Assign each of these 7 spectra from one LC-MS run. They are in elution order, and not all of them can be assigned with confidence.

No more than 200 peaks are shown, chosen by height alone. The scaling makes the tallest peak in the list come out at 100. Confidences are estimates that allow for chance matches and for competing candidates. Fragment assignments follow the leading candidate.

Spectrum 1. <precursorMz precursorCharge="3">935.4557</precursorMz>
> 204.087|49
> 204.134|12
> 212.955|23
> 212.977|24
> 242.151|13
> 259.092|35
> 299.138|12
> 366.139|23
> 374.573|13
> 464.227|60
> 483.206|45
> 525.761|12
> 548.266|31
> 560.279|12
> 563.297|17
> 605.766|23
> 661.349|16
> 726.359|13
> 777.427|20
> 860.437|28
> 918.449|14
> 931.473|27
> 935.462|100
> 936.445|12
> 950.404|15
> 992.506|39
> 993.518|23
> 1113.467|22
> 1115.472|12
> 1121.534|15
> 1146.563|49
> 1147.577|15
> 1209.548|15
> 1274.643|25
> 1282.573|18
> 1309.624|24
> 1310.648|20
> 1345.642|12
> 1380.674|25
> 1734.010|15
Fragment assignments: y4 (464.227), y5 +V (563.297), y7 +TL (777.427), y9 +SQ (992.506), y10 +E (1121.534), y12 +ST (1309.624), y13 +A (1380.674), b9 (950.404), b10 +Y (1113.467), y17-NH3++ (918.449)
Shortlist:
1. VVTSTDM[Oxidation]AEYPLVASTESQTLVGTMR with an M+2 precursor, 90%
Share of listed intensity explained: 26% | Taxon: Bos taurus

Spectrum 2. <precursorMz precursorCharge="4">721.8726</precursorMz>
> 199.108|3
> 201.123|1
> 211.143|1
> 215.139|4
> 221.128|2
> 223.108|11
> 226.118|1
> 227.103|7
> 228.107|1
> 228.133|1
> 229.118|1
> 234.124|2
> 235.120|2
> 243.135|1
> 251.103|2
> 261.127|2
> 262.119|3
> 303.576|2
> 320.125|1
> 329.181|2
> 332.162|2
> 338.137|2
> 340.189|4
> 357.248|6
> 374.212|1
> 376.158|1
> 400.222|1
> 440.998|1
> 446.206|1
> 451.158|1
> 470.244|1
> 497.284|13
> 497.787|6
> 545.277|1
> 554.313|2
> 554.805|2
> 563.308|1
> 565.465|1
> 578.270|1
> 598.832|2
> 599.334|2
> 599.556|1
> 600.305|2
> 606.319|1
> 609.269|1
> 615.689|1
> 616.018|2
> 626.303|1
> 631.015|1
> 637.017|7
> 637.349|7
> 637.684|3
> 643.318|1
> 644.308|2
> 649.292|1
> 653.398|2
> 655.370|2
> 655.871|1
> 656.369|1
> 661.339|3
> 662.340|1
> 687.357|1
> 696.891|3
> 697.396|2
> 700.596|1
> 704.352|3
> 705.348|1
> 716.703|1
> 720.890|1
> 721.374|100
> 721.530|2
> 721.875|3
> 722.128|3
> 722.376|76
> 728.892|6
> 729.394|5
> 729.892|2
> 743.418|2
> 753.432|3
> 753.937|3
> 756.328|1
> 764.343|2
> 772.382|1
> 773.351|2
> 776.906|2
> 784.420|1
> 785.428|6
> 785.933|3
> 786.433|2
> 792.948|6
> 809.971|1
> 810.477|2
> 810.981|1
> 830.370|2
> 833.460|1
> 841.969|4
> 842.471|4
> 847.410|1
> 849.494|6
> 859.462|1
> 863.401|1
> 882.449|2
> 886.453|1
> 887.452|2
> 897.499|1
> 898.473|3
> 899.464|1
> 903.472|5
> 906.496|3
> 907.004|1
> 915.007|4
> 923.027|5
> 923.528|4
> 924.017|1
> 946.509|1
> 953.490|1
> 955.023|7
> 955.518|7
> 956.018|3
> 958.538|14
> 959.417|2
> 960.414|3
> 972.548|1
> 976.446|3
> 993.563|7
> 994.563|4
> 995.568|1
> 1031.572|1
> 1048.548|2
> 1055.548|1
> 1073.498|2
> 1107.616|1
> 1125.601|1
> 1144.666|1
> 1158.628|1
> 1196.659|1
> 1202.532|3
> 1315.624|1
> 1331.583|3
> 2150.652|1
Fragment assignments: y3 +PLK (357.248), y6 +PAQ (653.398), y9 +NW[Oxidation]R (1125.601), y9++ (563.308), y10 +A (1196.659), y10++ (598.832), y11++ +L (655.370), y12++ +M[Oxidation] (728.892), y13++ +L (785.428), y14++ +L (841.969), y15++ +E (906.496), y16++ +P (955.023), y16+++ (637.017), b2 +TL (215.139), b3 +N (329.181), b6 +FNA (661.339), b8 +EG (847.410), b9 +E (976.446), b10 +P (1073.498), b11 +E (1202.532), b12 +L (1315.624), y9-NH3++ (554.805), y12-CH4SO++ (696.891), y13-CH4SO++ (753.432), y13-NH3++ (776.906), y14-CH4SO++ (809.971), y14-NH3++ (833.460), y15-H2O++ (897.499), y16-CH4SO++ (923.027), y16-NH3++ (946.509), b6-H2O (643.318), b6-NH3 (644.308), b7-NH3 (773.351), b8-NH3 (830.370), b9-NH3 (959.417), prec++++ (721.875), int(M[Oxidation]LA) (332.162), int(PEL) (340.189), int(LLM[Oxidation]) (374.212), int(M[Oxidation]LAN) (446.206), int(PELLM[Oxidation]) (600.305), y10++ 13C (599.334), y16+++ 13C (637.349), y16+++ 13C2 (637.684), y11++ 13C (655.871), y11++ 13C2 (656.369), b6 13C (662.340), y12-CH4SO++ 13C (697.396), prec++++ 13C (722.128), y12++ 13C (729.394), y12++ 13C2 (729.892), y13-CH4SO++ 13C (753.937), y13++ 13C (785.933), y13++ 13C2 (786.433), y14-CH4SO++ 13C (810.477), y14-CH4SO++ 13C2 (810.981), y14++ 13C (842.471), y15++ 13C (907.004), y16-CH4SO++ 13C (923.528), y16++ 13C (955.518), y16++ 13C2 (956.018)
Shortlist:
1. TLNFNAEGEPELLM[Oxidation]LANW[Oxidation]RPAQPLK, 70%

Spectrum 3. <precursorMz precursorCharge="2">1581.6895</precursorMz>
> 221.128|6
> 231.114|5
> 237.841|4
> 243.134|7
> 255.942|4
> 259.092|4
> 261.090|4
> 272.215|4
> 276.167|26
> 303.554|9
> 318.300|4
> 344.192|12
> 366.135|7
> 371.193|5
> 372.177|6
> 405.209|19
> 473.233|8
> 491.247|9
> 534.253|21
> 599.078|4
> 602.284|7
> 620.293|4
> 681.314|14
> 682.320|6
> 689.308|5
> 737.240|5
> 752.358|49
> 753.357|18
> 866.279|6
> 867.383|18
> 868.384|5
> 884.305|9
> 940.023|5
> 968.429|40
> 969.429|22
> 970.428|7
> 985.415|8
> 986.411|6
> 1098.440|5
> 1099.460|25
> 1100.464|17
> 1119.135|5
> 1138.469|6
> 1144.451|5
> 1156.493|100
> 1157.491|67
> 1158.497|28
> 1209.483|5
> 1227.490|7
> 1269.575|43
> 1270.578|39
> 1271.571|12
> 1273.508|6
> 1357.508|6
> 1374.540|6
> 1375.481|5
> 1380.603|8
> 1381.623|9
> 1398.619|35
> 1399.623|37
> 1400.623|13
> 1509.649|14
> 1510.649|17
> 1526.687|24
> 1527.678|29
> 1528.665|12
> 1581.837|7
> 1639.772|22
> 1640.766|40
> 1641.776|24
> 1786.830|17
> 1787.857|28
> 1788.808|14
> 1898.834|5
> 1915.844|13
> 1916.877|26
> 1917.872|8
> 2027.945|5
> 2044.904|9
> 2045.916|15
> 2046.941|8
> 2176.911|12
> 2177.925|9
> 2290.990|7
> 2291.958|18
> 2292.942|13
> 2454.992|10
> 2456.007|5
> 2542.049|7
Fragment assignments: y2 +TR (276.167), y3 +E (405.209), y4 +E (534.253), y5 +F (681.314), y6 +A (752.358), y7 +D (867.383), y8 +T (968.429), y9 +M (1099.460), y10 +G (1156.493), y11 +L (1269.575), y12 +E (1398.619), y13 +Q (1526.687), y14 +L (1639.772), y15 +F (1786.830), y17 +EE (2044.904), y19 +DM (2290.990), b4 (491.247), b5 +E (620.293), b8 +SYD (985.415), b11 +MEE (1374.540), y10-H2O (1138.469), y12-H2O (1380.603), y13-NH3 (1509.649), y16-NH3 (1898.834), b2-H2O (231.114), b3-H2O (344.192), b4-H2O (473.233), b5-H2O (602.284), b6-H2O (689.308), b9-H2O (1098.440), b10-H2O (1227.490), a2 (221.128), int(LE) (243.134), int(EE) (259.092), int(ME) (261.090), int(LQE) (371.193), int(LEE) (372.177), y5 13C (682.320), y6 13C (753.357), y7 13C (868.384), y8 13C (969.429), y8 13C2 (970.428), b8 13C (986.411), y9 13C (1100.464), y10 13C (1157.491), y10 13C2 (1158.497), y11 13C (1270.578), y11 13C2 (1271.571), y12 13C (1399.623), y12 13C2 (1400.623), y13-NH3 13C (1510.649), y13 13C (1527.678), y14 13C (1640.766), y14 13C2 (1641.776), y17 13C (2045.916)
Shortlist:
1. FTLEESYDMEEFLQELGMTDAFEETR with an M+2 precursor, 98%
Share of listed intensity explained: 77% | Taxon: Bos taurus

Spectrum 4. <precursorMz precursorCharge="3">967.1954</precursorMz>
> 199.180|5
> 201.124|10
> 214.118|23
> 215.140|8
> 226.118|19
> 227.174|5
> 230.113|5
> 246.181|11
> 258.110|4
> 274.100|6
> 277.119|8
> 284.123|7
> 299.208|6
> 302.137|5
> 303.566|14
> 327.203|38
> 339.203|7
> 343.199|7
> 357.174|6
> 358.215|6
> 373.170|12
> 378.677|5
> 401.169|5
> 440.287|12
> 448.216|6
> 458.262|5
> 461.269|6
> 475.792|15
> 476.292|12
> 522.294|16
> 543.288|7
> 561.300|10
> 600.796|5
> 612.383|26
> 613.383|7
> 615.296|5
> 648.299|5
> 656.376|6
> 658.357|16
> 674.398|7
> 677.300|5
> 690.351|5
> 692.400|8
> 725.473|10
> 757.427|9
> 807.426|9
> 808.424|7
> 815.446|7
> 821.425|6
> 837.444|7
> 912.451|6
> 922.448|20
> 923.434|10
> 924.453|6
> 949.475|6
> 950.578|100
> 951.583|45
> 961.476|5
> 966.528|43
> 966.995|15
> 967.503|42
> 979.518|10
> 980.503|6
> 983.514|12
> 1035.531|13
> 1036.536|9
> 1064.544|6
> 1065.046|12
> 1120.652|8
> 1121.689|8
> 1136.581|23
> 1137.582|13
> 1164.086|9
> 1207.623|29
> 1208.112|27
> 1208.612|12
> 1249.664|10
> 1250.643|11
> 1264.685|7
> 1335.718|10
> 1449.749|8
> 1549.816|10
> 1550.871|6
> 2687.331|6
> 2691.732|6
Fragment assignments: y5 (612.383), y6 +L (725.473), y8 +PQ (950.578), y8++ (475.792), b3 +TGA (230.113), b5 +FA (448.216), b6 +L (561.300), b7 +L (674.398), b8 +Y (837.444), b10 +AA (979.518), b13 +VQE (1335.718), b6-H2O (543.288), b7-H2O (656.376), int(EAG) (258.110), int(IPQ) (339.203), int(VQE) (357.174), y8++ 13C (476.292), y5 13C (613.383), y8 13C (951.583)
Shortlist:
1. TGAFALLYAAVQEVEAGSGIPQLPQLVR with an M+1 precursor, 80%
2. TGAFALLYAAVQ[Deamidated]EVEAGSGIPQLPQLVR, 10%
The 1 Da shift has two readings: isotope or deamidation.
Taxon: Bos taurus

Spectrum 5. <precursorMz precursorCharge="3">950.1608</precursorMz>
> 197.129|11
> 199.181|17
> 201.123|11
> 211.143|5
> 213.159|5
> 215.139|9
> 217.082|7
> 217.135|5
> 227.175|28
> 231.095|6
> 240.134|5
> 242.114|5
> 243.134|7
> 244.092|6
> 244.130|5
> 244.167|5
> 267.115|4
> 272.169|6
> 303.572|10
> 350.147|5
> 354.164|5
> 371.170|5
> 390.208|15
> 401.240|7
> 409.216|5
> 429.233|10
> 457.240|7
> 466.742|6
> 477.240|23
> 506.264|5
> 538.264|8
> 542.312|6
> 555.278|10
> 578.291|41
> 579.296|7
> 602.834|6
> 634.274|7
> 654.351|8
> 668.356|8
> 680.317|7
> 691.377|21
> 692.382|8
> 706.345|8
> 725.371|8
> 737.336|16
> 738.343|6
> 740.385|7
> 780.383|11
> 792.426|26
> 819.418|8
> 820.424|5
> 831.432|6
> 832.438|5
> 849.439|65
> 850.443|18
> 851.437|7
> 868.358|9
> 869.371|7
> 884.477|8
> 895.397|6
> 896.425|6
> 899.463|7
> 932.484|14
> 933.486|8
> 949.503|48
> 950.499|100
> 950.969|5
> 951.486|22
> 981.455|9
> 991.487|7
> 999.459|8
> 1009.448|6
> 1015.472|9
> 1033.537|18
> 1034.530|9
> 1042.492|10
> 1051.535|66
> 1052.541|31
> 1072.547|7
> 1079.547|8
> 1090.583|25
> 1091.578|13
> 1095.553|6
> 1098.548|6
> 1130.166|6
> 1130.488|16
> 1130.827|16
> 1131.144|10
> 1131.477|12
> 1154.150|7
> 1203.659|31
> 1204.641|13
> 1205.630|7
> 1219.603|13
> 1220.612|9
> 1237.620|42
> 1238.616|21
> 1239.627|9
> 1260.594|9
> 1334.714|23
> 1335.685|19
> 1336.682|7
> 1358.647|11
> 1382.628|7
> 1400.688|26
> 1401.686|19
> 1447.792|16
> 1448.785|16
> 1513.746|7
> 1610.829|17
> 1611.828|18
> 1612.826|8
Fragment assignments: y3 +SQR (390.208), y4 +S (477.240), y5 +T (578.291), y6 +I (691.377), y7 +T (792.426), y8 +G (849.439), y10 +TT (1051.535), y11 +W (1237.620), y12 +Y (1400.688), y13 +L (1513.746), b6 (706.345), b7 +L (819.418), b9 +LT (1033.537), b10 +G (1090.583), b11 +I (1203.659), b12 +M (1334.714), b13 +L (1447.792), b14 +Y (1610.829), y8-H2O (831.432), y9-H2O (932.484), y9-H2O++ (466.742), y11-H2O (1219.603), y16-NH3++ (899.463), b10-H2O (1072.547), b17-NH3++ (991.487), int(LT-H2O) (197.129), int(LL-CO) (199.181), int(SL) (201.123), int(LT) (215.139), int(LL) (227.175), int(YW) (350.147), y5 13C (579.296), y6 13C (692.382), b7 13C (820.424), y8-H2O 13C (832.438), y8 13C (850.443), y9-H2O 13C (933.486), y10 13C (1052.541), b10 13C (1091.578), y11-H2O 13C (1220.612), y11 13C (1238.616), y11 13C2 (1239.627), y12 13C (1401.686), b13 13C (1448.785), b14 13C (1611.828), b14 13C2 (1612.826)
Shortlist:
1. KFSLDDLLTGIMLYWTTGTITSSQR with an M+1 precursor, 99%
Share of listed intensity explained: 55% | Taxon: Bos taurus

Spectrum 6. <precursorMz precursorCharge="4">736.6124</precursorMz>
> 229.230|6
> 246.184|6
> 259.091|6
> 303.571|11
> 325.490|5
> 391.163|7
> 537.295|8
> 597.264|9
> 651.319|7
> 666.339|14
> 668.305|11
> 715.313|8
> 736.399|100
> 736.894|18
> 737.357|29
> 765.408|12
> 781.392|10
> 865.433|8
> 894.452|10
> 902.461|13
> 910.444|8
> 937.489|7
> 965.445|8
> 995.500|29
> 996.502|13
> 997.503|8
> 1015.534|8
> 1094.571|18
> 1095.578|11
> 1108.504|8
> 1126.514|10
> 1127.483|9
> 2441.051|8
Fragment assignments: y2 +VK (246.184), y4 +QY (537.295), y5 +E (666.339), y6 +V (765.408), y7 +E (894.452), y8 +T (995.500), y9 +V (1094.571), b6 (597.264), b7 +A (668.305), b8 +L (781.392), b9 +E (910.444), b11 +ES (1126.514), b11-H2O (1108.504), int(EE) (259.091), y8 13C (996.502), y8 13C2 (997.503), y9 13C (1095.578)
Shortlist:
1. MPDGPVALEESYSAVMGIVTEVEQYVK with an M+2 precursor, 90%
Share of listed intensity explained: 43% | Taxon: Bos taurus

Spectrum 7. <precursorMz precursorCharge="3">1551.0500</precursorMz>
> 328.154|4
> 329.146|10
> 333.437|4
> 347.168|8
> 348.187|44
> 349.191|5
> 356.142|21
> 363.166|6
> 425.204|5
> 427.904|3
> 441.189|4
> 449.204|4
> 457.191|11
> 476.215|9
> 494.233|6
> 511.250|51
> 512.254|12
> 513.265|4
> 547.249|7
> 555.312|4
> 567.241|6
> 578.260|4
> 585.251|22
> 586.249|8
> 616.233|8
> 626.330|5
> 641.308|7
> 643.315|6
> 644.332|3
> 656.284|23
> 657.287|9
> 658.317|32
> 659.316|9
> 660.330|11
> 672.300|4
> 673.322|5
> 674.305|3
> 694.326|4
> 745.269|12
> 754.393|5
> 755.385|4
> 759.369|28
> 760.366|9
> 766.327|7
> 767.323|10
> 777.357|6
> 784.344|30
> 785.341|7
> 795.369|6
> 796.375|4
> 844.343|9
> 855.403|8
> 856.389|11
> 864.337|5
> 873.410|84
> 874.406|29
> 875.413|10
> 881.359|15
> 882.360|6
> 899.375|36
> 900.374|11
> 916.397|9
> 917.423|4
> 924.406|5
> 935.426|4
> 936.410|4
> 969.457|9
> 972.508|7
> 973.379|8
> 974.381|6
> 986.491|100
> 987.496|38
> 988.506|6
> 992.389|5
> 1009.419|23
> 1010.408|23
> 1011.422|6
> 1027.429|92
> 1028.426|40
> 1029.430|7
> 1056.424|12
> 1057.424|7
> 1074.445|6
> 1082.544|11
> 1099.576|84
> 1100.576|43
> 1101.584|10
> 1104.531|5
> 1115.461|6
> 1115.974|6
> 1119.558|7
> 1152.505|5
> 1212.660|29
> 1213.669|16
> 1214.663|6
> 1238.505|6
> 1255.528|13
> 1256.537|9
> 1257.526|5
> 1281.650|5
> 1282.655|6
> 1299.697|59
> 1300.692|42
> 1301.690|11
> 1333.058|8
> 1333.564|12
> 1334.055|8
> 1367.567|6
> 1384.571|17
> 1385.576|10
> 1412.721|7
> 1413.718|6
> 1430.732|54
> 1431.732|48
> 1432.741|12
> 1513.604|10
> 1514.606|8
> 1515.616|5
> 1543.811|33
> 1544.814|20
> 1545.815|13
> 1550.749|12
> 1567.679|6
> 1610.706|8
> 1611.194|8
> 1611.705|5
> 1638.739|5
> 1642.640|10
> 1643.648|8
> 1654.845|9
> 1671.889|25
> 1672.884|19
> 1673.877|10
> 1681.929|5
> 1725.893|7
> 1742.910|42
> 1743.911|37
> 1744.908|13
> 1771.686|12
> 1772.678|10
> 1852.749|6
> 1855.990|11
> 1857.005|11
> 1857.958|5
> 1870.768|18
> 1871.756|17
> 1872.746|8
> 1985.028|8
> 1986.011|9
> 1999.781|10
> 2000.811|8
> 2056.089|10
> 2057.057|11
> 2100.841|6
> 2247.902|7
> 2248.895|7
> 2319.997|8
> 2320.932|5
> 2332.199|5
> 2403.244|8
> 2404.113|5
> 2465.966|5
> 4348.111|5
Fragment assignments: y3 +SNK (348.187), y4 +Y (511.250), y5 +F (658.317), y6 +T (759.369), y7 +N (873.410), y8 +I (986.491), y9 +I (1099.576), y10 +L (1212.660), y11 +S (1299.697), y12 +M (1430.732), y13 +L (1543.811), y14 +Q (1671.889), y15 +A (1742.910), y16 +I (1855.990), y17 +E (1985.028), y18 +A (2056.089), y20 +FQ[Deamidated] (2332.199), y21 +A (2403.244), b3 +PEE (356.142), b4 +T (457.191), b5 +Q (585.251), b6 +A (656.284), b7 +Q (784.344), b8 +D (899.375), b9 +Q (1027.429), b11 +PM (1255.528), b12 +E (1384.571), b13 +E (1513.604), b14 +E (1642.640), b15 +E (1771.686), b16 +V (1870.768), b17 +E (1999.781), b18 +T (2100.841), b19 +F (2247.902), y4-NH3 (494.233), y7-H2O (855.403), y7-NH3 (856.389), y8-NH3 (969.457), y9-NH3 (1082.544), y11-NH3 (1282.655), y12-H2O (1412.721), y14-NH3 (1654.845), y15-NH3 (1725.893), b5-H2O (567.241), b7-H2O (766.327), b7-NH3 (767.323), b8-H2O (881.359), b9-H2O (1009.419), b9-NH3 (1010.408), b11-NH3 (1238.505), b12-NH3 (1367.567), b16-H2O (1852.749), a3 (328.154), int(NTF) (363.166), int(ETFA) (449.204), int(PMEEEE) (745.269), y3 13C (349.191), y4 13C (512.254), b5 13C (586.249), b6 13C (657.287), y5 13C (659.316), y6 13C (760.366), b7 13C (785.341), y7 13C (874.406), y7 13C2 (875.413), b8-H2O 13C (882.360), b8 13C (900.374), y8 13C (987.496), y8 13C2 (988.506), b9 13C (1028.426), b9 13C2 (1029.430), y9 13C (1100.576), y9 13C2 (1101.584), y10 13C (1213.669), y10 13C2 (1214.663), b11 13C (1256.537), y11 13C (1300.692), y11 13C2 (1301.690), b12 13C (1385.576), y12-H2O 13C (1413.718), y12 13C (1431.732), y12 13C2 (1432.741), b13 13C (1514.606), b13 13C2 (1515.616), y13 13C (1544.814), y13 13C2 (1545.815), b14 13C (1643.648), y14 13C (1672.884), y14 13C2 (1673.877), y15 13C (1743.911), y15 13C2 (1744.908), b15 13C (1772.678), y16 13C (1857.005), b16 13C (1871.756), b16 13C2 (1872.746), b19 13C (2248.895)
Shortlist:
1. PEETQAQDQPMEEEEVETFAFQ[Deamidated]AEIAQLMSLIINTFYSNK with an M+1 precursor, 60%
2. PEETQAQDQPMEEEEVETFAFQAEIAQLMSLIINTFYSNK with an M+2 precursor, 30%
The 1 Da shift has two readings: isotope or deamidation.

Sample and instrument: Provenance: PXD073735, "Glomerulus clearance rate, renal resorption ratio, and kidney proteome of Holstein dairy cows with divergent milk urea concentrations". In terms of species, the sample is from Bos taurus. Conditions of this sample: strain: German Holstein; material: kidney cortex and medulla; medium: total mixed ration, 15% crude protein. Cleavage enzyme: trypsin. The instrument was Q Exactive HF.